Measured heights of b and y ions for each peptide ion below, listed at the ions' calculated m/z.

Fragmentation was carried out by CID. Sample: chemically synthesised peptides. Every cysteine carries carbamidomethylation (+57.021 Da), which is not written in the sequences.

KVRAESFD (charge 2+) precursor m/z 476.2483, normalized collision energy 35
• 281.113   10 y2
• 292.679   3 b5²⁺
• 336.195   3 b6²⁺
• 368.145   3 y3
• 384.272   5 b3
• 409.730   100 b7²⁺
• 455.309   5 b4
• 568.225   4 y5
• 584.352   16 b5
• 671.383   7 b6
• 724.326   11 y6
• 818.452   8 b7
• 823.394   16 y7

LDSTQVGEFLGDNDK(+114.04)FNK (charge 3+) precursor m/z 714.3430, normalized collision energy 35
• 229.118   5 b2
• 261.156   1 y2
• 316.150   1 b3
• 325.685   2 y4²⁺
• 408.224   2 y3
• 440.220   2 y6²⁺
• 497.733   2 y7²⁺
• 526.244   6 y8²⁺
• 545.257   3 b5
• 582.786   3 y9²⁺
• 644.325   6 b6
• 650.362   3 y4
• 656.320   8 y10²⁺
• 749.352   24 y12²⁺
• 765.389   1 y5
• 798.886   19 y13²⁺
• 830.389   2 b8
• 862.916   23 y14²⁺
• 879.432   2 y6
• 913.439   6 y15²⁺
• 956.955   100 y16²⁺
• 977.457   2 b9
• 994.459   2 y7
• 997.958   1 b17²⁺
• 1014.469   7 y17²⁺
• 1051.480   8 y8
• 1090.542   1 b10
• 1164.564   1 y9

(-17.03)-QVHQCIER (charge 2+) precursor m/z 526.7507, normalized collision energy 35
• 175.119   15 y1
• 304.162   20 y2
• 348.167   48 b3
• 353.171   2 y5²⁺
• 375.174   3 b6²⁺
• 417.246   17 y3
• 421.701   100 y6²⁺
• 439.695   3 b7²⁺
• 471.235   3 y7²⁺
• 476.225   44 b4
• 577.276   72 y4
• 636.256   13 b5
• 705.335   75 y5
• 749.340   14 b6
• 842.394   2 y6
• 878.383   26 b7

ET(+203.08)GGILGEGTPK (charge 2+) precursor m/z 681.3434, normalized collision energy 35
• 244.166   35 y2
• 345.213   26 y3
• 402.235   21 y4
• 434.177   7 b2
• 436.248   2 y9²⁺
• 464.759   7 y10²⁺
• 531.277   12 y5
• 548.220   6 b4
• 588.299   100 y6
• 616.822   2 y11²⁺
• 661.304   5 b5
• 701.383   62 y7
• 774.388   2 b6
• 814.467   31 y8
• 871.488   5 y9
• 928.510   29 y10
• 960.452   1 b8
• 1017.474   2 b9
• 1118.521   6 b10

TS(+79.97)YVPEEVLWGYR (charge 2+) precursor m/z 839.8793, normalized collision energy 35
• 338.182   1 y2
• 395.204   11 y3
• 432.117   2 b3
• 531.185   20 b4
• 574.790   9 y9²⁺
• 581.283   12 y4
• 624.325   2 y10²⁺
• 694.367   9 y5
• 789.355   1 y12²⁺
• 793.436   5 y6
• 922.478   2 y7
• 1098.475   1 b9
• 1148.573   100 y9
• 1247.642   3 y10
• 1284.555   2 b10

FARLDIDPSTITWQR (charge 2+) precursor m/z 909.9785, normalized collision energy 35
• 375.214   1 b3
• 590.305   1 y4
• 603.325   13 b5
• 716.409   3 b6
• 800.926   1 y13²⁺
• 831.436   92 b7
• 891.468   1 y7
• 988.521   100 y8
• 1103.548   3 y9
• 1216.632   9 y10
• 1331.659   1 y11
• 1444.743   2 y12
• 1644.838   1 b14

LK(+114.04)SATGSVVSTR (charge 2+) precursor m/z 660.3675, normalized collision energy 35
• 276.167   2 y2
• 356.229   23 b2
• 363.199   14 y3
• 443.261   10 b3
• 462.267   10 y4
• 514.298   6 b4
• 561.336   5 y5
• 603.826   21 y11²⁺
• 615.346   9 b5
• 648.367   6 y6
• 672.367   2 b6
• 705.389   21 y7
• 759.400   2 b7
• 806.437   20 y8
• 858.468   5 b8
• 877.474   21 y9
• 957.536   11 b9
• 964.506   100 y10
• 1044.568   3 b10
• 1145.616   1 b11

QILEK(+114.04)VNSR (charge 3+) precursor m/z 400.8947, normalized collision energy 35
• 175.119   1 y1
• 188.601   1 y3²⁺
• 238.135   3 y4²⁺
• 242.150   3 b2
• 262.151   11 y2
• 355.234   11 b3
• 359.204   36 y5²⁺
• 363.711   38 b5²⁺
• 376.194   100 y3
• 413.245   2 b6²⁺
• 423.725   8 y6²⁺
• 470.267   1 b7²⁺
• 475.262   20 y4
• 480.267   16 y7²⁺
• 484.277   3 b4
• 536.809   1 y8²⁺
• 717.400   1 y5